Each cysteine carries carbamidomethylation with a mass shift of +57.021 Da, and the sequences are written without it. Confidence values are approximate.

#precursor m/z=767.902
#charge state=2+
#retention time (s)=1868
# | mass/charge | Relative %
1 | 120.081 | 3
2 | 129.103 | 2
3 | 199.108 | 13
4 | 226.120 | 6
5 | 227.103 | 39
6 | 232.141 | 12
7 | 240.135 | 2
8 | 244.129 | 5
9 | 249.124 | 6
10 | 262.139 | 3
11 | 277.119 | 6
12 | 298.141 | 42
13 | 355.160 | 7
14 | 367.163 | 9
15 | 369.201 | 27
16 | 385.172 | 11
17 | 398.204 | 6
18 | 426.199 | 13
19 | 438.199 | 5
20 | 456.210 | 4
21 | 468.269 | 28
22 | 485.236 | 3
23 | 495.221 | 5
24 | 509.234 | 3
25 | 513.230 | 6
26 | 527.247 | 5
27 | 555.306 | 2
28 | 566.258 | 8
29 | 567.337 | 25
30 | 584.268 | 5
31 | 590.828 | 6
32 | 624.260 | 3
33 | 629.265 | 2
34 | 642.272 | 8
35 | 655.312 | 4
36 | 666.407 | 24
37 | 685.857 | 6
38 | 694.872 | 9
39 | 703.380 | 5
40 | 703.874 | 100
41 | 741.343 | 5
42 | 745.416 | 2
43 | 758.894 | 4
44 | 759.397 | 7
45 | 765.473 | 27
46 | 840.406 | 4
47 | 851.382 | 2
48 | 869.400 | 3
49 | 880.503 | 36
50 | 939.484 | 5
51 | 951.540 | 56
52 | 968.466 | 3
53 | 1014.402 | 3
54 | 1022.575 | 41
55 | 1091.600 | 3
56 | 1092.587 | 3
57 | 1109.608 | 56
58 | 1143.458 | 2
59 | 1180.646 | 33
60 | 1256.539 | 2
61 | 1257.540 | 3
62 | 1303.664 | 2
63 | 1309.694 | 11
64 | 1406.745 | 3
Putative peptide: GAPQ[+0.9840]ASAADVVVVHGR 0.99
PTMs: deamidation on Q4
Formula: C65H107N21O22
Share of listed intensity explained: 88%
Bond coverage: 13 of 15
Residues whose order the peaks leave open: G1-A2, G15-R16
Fragment matches:
| m/z | ion |
|---|---|
| 199.11 | internal-PQ[+0.9840]-28 |
| 226.12 | b3 |
| 227.10 | internal-PQ[+0.9840] |
| 232.14 | y2 |
| 298.14 | internal-APQ[+0.9840] |
| 355.16 | b4 |
| 369.20 | y3 |
| 385.17 | internal-PQ[+0.9840]AS |
| 398.20 | a5 |
| 426.20 | b5 |
| 456.21 | internal-PQ[+0.9840]ASA |
| 468.27 | y4 |
| 485.24 | a6 |
| 495.22 | b6-18 |
| 513.23 | b6 |
| 527.25 | internal-PQ[+0.9840]ASAA |
| 555.31 | y11^2 |
| 566.26 | b7-18 |
| 567.34 | y5 |
| 584.27 | b7 |
| 590.83 | y12^2 |
| 655.31 | b8 |
| 666.41 | y6 |
| 694.87 | y14-18^2 |
| 703.87 | y14^2 |
| 758.89 | p-18^2 |
| 759.40 | p-17^2 |
| 765.47 | y7 |
| 851.38 | b10-18 |
| 869.40 | b10 |
| 880.50 | y8 |
| 951.54 | y9 |
| 968.47 | b11 |
| 1022.58 | y10 |
| 1091.60 | y11-18 |
| 1092.59 | y11-17 |
| 1109.61 | y11 |
| 1180.65 | y12 |
| 1303.66 | b14 |
| 1309.69 | y13 |
| 1406.75 | y14 |

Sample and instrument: Sample organism: Homo sapiens. Method used for fragmentation: HCD.